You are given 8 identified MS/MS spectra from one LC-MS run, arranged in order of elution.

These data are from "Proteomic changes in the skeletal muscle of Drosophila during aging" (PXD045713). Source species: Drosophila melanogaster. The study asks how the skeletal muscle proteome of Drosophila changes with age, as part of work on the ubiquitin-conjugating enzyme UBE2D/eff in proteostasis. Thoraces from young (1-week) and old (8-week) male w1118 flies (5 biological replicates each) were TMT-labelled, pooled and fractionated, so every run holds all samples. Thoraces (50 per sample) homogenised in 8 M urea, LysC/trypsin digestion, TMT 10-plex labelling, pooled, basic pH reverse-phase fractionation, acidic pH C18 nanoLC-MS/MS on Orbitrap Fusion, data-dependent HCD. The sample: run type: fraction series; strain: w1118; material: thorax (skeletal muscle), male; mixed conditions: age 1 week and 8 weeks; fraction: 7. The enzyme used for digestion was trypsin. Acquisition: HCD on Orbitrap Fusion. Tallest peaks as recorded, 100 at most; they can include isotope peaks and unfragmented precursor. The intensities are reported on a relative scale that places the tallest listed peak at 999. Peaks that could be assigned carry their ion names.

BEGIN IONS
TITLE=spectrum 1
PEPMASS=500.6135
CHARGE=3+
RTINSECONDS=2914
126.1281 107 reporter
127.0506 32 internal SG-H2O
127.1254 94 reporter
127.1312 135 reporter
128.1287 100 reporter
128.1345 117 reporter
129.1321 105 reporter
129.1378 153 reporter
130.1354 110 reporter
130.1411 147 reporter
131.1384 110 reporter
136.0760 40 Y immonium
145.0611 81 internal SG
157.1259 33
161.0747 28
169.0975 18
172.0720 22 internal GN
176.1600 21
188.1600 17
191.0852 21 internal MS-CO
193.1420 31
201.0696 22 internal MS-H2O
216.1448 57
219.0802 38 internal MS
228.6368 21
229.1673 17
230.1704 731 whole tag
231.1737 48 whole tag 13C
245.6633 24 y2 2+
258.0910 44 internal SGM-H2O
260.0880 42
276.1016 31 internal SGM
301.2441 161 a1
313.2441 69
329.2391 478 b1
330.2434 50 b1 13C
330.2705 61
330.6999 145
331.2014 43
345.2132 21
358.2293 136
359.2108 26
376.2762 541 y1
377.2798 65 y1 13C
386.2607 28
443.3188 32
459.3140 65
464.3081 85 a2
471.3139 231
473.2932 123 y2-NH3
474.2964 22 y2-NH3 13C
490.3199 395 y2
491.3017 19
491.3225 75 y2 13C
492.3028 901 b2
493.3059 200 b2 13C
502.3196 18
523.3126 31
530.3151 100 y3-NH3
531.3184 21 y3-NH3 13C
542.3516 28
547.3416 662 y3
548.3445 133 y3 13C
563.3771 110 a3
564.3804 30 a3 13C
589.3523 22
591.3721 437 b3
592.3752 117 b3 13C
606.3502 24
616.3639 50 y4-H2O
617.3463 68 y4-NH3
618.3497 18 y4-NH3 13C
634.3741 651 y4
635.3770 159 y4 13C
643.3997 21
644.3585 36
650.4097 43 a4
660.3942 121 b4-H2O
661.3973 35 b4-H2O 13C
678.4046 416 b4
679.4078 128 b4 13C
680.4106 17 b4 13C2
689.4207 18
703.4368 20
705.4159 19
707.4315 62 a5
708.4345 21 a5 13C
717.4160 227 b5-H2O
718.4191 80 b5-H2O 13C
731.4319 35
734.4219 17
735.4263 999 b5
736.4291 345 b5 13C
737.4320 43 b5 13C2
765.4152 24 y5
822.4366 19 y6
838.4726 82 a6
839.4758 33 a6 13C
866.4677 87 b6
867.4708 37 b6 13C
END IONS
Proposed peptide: [TMT6plex]-VYVSGMSGNK[TMT6plex], almost certain, 99%
Cleavages seen: 9 of 9 | From protein: SH3 domain-binding glutamic acid-rich protein homolog (Sh3beta, Q9NFP5)

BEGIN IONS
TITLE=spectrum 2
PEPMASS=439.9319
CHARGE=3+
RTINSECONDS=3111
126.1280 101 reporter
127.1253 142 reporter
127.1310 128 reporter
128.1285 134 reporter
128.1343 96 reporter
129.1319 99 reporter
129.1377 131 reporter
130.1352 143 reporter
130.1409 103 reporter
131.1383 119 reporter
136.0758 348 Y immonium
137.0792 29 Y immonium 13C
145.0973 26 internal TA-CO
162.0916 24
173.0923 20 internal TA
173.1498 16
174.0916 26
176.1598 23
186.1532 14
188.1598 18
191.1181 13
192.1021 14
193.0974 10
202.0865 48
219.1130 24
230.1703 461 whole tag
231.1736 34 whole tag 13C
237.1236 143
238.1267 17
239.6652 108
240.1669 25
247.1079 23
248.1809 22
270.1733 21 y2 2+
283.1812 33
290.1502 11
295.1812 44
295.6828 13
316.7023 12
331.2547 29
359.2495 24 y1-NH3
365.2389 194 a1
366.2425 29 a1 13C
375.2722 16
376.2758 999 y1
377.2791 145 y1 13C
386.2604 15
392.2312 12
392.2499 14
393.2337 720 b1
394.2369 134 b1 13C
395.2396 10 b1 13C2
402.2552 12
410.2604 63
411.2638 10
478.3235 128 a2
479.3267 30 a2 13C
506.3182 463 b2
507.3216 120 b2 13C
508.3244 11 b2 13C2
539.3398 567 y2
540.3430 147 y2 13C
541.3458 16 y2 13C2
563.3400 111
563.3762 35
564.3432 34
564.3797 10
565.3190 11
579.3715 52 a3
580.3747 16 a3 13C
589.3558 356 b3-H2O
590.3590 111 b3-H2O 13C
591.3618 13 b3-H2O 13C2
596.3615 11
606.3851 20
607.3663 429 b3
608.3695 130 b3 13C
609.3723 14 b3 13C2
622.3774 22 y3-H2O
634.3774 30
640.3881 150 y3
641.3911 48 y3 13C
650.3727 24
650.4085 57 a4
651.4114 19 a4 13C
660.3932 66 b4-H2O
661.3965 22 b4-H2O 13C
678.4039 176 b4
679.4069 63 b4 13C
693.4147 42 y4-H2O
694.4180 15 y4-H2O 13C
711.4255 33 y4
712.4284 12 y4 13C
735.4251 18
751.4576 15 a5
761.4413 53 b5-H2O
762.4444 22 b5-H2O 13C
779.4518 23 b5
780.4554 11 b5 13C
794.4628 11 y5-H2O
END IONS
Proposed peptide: [TMT6plex]-YITATYK[TMT6plex], almost certain, 99%
Cleavages seen: 6 of 6

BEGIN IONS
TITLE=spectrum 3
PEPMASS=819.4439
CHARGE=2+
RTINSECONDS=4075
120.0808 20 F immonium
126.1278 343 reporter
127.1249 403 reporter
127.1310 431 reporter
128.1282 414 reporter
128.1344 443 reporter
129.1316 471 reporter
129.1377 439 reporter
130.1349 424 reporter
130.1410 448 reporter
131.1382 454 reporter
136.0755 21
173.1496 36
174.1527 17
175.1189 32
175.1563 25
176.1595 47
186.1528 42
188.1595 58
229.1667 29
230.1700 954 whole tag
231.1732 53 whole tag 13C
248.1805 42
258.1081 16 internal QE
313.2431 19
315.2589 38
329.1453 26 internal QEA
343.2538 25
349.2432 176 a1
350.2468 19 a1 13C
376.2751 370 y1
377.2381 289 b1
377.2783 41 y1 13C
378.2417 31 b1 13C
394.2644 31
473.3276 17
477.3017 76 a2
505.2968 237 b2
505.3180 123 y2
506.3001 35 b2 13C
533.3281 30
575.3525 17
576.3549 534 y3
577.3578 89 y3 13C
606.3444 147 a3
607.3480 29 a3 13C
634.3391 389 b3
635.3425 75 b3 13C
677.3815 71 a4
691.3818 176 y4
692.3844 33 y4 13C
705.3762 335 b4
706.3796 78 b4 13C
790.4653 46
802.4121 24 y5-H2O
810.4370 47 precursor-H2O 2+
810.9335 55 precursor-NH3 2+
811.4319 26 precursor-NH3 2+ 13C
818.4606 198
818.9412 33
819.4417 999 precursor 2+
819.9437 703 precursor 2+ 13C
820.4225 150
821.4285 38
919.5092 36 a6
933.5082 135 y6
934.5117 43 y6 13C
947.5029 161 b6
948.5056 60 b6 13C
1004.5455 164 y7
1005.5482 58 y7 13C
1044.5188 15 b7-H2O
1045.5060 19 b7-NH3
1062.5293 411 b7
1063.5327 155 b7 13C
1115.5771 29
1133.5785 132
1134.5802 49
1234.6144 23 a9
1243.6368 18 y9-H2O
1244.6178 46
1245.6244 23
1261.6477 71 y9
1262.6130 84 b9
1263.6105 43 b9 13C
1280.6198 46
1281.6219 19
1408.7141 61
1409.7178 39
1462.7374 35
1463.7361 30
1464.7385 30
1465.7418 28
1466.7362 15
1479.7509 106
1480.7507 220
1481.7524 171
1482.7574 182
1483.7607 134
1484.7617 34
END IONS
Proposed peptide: [TMT6plex]-FQEALEDAEK[TMT6plex], almost certain, 99%
Cleavages seen: 8 of 9 | From protein: Stress-induced-phosphoprotein 1 (Stip1, Q9VPN5)

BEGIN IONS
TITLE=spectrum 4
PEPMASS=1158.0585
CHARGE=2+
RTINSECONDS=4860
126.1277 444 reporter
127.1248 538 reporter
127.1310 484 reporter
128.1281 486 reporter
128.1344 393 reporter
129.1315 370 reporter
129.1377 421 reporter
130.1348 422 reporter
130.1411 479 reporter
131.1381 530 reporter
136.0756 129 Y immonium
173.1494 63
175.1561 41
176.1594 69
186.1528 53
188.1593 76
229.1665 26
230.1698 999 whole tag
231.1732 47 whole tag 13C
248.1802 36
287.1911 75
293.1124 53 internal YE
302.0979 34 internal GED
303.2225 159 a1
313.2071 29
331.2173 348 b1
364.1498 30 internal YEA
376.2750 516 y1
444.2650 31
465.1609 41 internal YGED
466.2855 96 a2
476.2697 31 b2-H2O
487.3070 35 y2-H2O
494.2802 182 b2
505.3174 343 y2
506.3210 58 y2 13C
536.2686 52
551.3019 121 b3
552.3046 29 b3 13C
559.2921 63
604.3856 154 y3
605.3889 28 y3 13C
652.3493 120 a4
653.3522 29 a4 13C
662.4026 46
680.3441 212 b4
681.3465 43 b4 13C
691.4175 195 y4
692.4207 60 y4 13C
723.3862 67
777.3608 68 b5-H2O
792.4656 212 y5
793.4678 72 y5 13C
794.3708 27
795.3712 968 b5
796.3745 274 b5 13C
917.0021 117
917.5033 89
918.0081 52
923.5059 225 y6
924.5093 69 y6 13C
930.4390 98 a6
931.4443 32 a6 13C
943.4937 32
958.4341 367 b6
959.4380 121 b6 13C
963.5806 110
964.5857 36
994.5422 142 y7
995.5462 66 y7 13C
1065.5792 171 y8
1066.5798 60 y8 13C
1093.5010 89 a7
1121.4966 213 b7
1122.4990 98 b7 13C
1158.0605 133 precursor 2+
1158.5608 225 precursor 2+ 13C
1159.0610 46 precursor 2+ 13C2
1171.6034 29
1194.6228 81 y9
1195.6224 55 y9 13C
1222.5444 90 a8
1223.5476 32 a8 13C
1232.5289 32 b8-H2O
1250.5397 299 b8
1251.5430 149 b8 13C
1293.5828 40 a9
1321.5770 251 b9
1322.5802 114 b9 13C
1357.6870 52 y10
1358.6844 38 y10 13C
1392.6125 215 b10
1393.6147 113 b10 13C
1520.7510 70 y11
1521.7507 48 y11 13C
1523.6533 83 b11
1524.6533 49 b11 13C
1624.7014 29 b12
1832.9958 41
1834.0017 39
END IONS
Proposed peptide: [TMT6plex]-TYGEDYYEAAMTSVEK[TMT6plex], almost certain, 99%
Cleavages seen: 15 of 15 | From protein: GH26015p (Dmel\CG8888, Q7K3N4)

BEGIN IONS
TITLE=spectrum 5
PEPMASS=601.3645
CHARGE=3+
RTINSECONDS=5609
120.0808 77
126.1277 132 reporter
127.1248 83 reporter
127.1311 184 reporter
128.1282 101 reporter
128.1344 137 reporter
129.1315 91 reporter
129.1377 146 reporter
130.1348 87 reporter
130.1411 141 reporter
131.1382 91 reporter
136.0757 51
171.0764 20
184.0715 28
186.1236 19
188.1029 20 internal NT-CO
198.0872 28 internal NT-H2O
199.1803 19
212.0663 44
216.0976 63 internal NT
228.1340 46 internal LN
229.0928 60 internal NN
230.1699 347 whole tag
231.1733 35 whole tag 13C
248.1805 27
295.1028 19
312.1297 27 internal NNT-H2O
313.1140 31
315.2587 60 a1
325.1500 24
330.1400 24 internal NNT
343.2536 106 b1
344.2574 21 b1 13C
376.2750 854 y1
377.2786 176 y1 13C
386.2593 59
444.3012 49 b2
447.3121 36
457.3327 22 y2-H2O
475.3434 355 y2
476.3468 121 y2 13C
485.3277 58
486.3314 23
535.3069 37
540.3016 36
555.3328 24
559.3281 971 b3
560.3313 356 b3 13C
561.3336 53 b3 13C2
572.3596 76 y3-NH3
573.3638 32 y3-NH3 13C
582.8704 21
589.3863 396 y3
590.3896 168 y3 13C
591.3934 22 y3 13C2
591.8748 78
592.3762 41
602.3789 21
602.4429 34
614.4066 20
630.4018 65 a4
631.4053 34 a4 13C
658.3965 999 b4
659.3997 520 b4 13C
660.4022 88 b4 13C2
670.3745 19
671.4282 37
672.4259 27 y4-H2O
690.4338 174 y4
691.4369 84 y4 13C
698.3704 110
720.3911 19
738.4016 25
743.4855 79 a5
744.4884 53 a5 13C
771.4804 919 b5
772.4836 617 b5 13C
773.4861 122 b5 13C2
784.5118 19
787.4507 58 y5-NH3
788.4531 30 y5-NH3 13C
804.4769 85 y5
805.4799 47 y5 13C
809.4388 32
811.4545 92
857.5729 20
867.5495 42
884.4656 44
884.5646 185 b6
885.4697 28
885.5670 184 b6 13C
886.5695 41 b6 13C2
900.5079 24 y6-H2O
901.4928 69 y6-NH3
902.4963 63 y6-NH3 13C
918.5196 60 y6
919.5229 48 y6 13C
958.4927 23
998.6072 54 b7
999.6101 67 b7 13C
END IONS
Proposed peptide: [TMT6plex]-ITDVLLNNTNVK[TMT6plex], almost certain, 99%
Cleavages seen: 11 of 11

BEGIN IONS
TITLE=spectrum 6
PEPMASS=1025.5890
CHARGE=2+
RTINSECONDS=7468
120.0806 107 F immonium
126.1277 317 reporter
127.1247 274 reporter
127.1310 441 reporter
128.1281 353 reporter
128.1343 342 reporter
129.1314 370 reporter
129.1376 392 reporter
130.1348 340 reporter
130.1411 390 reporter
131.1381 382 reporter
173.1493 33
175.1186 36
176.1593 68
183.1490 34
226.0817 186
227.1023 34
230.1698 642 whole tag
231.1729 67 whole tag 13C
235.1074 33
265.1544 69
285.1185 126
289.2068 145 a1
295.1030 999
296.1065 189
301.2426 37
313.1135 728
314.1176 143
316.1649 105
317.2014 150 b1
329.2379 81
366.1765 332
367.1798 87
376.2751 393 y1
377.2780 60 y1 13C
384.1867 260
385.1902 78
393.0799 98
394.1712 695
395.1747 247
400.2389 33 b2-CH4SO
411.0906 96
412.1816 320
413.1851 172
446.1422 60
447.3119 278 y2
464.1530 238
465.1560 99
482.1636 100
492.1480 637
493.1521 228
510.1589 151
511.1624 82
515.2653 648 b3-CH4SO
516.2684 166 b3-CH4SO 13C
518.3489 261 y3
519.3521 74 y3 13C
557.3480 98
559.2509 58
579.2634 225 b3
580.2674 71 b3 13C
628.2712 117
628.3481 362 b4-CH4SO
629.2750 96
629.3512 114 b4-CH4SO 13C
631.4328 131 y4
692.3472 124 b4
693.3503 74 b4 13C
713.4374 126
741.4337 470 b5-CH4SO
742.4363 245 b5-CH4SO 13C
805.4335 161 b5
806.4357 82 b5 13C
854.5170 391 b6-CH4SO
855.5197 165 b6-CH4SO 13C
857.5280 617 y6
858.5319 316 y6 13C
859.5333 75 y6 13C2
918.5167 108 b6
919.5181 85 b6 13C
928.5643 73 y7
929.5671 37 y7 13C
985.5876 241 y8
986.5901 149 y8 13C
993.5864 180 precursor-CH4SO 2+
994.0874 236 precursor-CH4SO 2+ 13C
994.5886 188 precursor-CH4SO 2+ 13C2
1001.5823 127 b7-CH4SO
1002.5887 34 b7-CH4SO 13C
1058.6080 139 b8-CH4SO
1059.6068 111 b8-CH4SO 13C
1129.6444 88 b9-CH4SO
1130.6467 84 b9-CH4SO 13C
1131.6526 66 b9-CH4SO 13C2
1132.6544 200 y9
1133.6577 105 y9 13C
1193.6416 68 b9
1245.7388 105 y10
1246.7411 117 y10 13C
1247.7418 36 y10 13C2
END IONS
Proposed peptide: [TMT6plex]-SM[Oxidation]DLLLFGAPELAAK[TMT6plex], almost certain, 99%
Cleavages seen: 12 of 14 | From protein: Probable cytochrome P450 6a20 (Cyp6a20, Q9V773)

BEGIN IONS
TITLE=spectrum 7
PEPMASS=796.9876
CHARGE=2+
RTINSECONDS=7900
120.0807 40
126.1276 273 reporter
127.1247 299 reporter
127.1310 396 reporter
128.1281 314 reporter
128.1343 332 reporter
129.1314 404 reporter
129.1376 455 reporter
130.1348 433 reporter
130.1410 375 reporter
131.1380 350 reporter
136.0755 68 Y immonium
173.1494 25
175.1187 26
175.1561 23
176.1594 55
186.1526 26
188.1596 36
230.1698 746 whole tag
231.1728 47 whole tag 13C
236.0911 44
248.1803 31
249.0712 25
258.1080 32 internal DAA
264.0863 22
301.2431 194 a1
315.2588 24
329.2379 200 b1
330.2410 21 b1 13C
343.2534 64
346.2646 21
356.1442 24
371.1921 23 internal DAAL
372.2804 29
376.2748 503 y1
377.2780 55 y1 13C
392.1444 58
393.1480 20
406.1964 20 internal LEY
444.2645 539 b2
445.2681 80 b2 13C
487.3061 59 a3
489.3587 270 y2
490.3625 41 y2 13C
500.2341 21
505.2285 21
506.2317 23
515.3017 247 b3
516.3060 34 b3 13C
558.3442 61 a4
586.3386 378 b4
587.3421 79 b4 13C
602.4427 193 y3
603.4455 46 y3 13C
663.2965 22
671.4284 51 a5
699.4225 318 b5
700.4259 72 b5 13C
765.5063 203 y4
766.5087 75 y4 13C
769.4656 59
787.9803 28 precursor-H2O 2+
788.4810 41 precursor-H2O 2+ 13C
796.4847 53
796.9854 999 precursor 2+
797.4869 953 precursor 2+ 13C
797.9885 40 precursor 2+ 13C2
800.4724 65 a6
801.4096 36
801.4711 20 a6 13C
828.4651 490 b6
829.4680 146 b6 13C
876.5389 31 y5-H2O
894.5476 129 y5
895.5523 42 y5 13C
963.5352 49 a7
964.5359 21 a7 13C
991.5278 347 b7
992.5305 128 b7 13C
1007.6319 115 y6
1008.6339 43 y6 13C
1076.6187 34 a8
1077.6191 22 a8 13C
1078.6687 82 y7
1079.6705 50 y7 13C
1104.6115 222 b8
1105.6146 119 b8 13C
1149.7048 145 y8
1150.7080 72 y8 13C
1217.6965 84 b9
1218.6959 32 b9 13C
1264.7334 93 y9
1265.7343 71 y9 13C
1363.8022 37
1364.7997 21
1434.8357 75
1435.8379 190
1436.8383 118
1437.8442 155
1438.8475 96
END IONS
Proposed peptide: [TMT6plex]-VDAALEYLLK[TMT6plex], almost certain, 99%
Cleavages seen: 9 of 9 | From protein: Probable glutamine--tRNA ligase (GlnRS, Q9Y105)

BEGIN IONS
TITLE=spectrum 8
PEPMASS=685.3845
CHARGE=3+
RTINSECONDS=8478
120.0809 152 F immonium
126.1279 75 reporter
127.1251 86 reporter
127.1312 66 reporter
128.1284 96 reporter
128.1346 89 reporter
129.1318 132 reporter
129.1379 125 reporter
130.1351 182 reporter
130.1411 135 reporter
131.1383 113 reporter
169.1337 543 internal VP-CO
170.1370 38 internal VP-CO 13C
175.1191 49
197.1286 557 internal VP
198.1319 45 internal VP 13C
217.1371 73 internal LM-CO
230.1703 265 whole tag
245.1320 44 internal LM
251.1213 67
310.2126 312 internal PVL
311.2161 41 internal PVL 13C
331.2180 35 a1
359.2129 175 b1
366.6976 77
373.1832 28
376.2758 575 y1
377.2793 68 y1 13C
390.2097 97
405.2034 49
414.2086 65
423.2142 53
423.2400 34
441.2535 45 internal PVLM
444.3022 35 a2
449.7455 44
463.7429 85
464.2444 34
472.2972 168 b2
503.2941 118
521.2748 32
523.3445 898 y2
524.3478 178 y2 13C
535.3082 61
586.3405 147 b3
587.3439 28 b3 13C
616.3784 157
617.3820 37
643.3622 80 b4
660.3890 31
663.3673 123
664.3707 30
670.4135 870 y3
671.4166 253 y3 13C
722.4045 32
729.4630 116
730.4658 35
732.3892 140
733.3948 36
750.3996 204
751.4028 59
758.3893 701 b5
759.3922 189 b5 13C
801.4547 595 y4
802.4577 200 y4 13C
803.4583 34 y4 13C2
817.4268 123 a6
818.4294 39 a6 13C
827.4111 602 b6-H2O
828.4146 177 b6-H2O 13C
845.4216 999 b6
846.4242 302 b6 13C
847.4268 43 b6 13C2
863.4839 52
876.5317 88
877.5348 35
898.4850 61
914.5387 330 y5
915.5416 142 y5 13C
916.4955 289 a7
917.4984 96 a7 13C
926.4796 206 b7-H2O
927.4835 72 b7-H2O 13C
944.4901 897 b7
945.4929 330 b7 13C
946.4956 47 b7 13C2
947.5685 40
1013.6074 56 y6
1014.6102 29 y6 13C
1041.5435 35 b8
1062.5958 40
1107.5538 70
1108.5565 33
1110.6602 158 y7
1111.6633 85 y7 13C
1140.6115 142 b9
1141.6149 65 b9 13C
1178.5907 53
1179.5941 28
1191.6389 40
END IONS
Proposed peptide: [TMT6plex]-EINGDSVPVLMFFK[TMT6plex], almost certain, 99%
Cleavages seen: 13 of 13